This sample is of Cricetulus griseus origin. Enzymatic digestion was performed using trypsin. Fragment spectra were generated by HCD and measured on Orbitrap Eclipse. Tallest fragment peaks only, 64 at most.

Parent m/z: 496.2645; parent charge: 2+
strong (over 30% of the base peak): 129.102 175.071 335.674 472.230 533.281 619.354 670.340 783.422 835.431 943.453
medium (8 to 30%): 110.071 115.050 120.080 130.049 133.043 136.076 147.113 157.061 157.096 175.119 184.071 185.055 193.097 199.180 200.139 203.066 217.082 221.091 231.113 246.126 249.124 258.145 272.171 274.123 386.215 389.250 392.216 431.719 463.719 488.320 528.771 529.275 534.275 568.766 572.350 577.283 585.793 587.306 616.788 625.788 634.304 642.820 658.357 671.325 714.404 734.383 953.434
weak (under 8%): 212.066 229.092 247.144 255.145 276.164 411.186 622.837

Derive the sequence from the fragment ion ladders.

The neutral mass is 990.514 Da for the 2+ precursor at m/z 496.2645.

y ions read from the C-terminal end; the starting point is water plus a proton (19.018):
y1 175.119: +156.101 = R
y2 276.164: +101.045 = T
y3 389.250: +113.086 = L/I
y4 488.320: +99.070 = V
y5 619.354: +131.034 = M
y6 734.383: +115.029 = D
y7 835.431: +101.048 = T
Gap from the last y ion to MH+: 156.09 = possibly R, or G + V

b series, N-terminal end first, starting from the mass of a proton (1.007):
b? 157.096: +156.089 = possibly R, or G + V
b? 258.145: +101.049 = T

Result: {156.089}TDMVLTR, incomplete where a mass is shown. Leu and Ile weigh the same, so both are written L.

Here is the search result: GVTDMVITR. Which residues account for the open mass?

156.089 = GV (calculated 156.090)
Total: 990.517 Da calculated, 990.514 Da from the precursor.

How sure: 99%
Fragment assignments:
  129.102 a2
  157.096 b2
  175.119 y1
  258.145 b3
  276.164 y2
  389.250 y3
  488.320 y4
  619.354 y5
  734.383 y6
  835.431 y7
Probable second peptide in the scan: DSNNLC(cam)LHFNPR [z=3] - b2 203.066, y2 272.171, y3 386.215, y4 533.281, y5 670.340, y6 783.422, y7 943.453